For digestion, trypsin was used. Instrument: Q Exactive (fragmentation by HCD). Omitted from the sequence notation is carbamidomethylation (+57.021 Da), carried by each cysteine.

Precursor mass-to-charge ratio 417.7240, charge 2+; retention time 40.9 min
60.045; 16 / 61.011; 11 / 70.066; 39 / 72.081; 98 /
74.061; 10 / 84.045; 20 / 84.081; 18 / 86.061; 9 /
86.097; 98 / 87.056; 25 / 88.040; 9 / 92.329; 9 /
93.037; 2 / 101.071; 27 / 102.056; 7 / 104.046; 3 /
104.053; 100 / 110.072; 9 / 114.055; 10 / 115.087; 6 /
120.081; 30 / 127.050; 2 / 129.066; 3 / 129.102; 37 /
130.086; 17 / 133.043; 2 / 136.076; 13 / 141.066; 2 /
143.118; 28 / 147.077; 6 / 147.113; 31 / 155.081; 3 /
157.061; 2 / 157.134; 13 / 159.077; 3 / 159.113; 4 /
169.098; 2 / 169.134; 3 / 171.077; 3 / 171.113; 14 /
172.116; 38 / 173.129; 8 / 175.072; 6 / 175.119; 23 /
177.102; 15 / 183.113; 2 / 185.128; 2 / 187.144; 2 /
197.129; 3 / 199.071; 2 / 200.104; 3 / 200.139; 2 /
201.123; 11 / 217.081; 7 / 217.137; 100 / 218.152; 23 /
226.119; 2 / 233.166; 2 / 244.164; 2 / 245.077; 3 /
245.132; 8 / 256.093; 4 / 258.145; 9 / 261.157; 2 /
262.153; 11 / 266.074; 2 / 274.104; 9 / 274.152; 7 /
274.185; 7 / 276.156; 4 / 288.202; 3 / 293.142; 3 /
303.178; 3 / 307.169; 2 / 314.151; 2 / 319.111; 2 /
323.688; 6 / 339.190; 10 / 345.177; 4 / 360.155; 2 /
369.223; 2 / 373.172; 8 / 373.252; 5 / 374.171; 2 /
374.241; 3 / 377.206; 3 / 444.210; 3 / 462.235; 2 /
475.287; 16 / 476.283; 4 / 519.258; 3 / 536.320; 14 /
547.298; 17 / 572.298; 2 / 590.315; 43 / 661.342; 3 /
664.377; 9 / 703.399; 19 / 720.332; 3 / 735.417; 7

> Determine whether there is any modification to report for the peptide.
No, there is none to report.

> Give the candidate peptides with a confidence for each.
  MLDTGVAK (very high)

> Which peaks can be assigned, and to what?
217.14 = a2 | 104.05 = immonium M | 72.08 = immonium V | 86.10 = immonium L/I | 590.32 = y6 | 129.10 = y1-H2O | 147.11 = y1 | 143.12 = internal-VA-CO | 218.15 = y2 | 703.40 = y7 | 84.08 = immonium K-NH3 | 130.09 = y1-NH3 | 475.29 = y5 | 171.11 = internal-VA | 201.12 = y2-NH3 | 74.06 = immonium T | 258.15 = internal-TGV | 274.10 = internal-DTG | 88.04 = immonium D | 245.13 = b2 | 373.17 = internal-DTGV | 217.08 = internal-DT | 256.09 = internal-DTG-H2O | 374.24 = y4 | 159.08 = internal-TG | 141.07 = internal-TG-H2O | 199.07 = internal-DT-H2O | 200.14 = y2-H2O | 360.16 = b3 | 572.30 = y6-H2O